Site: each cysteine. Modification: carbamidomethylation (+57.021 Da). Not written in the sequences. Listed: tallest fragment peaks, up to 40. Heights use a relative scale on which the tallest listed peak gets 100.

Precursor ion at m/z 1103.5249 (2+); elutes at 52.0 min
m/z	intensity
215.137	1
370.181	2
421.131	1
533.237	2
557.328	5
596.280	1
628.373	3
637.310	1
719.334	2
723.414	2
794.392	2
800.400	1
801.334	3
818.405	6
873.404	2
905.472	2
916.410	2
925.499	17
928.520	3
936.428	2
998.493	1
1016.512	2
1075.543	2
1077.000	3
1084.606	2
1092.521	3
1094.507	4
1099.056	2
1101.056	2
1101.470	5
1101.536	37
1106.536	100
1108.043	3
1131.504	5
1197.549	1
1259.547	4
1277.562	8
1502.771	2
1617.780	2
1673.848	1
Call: PGGFSSSVVSGLSQGSGEYFTR (prob. 0.60) / none of these (prob. 0.40)
Explained peaks:
533.237	b6
719.334	b8
800.400	b9-18
818.405	b9
916.410	y8
1075.543	b12
1094.507	prec-18^2+
1131.504	y10

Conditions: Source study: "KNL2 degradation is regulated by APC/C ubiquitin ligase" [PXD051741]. Source organism: Arabidopsis thaliana. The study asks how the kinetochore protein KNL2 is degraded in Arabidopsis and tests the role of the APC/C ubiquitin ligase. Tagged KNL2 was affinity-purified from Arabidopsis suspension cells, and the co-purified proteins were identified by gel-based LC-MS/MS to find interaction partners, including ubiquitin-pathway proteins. Protease used: trypsin. Instrument used: maXis.